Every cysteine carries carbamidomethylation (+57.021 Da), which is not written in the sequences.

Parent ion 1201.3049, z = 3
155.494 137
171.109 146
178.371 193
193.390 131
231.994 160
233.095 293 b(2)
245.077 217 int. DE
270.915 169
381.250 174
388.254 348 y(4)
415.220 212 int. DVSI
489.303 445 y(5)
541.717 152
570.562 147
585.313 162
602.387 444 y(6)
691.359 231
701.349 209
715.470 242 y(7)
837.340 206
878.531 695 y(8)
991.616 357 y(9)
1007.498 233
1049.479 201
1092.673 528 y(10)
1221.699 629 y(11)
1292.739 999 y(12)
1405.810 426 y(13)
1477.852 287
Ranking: {"TMLGDVSIFLVGKDEYDELALAETIYIITAAVK": "90%"}
Formula: C165H265N35O52S; Calculated monoisotopic mass: 3600.8889 Da; Intensity explained: 67%; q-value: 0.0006; Residues whose order the peaks leave open: T1-M2, L3-A20, A30-K33

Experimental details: Sample from Arabidopsis thaliana. The digesting enzyme was trypsin.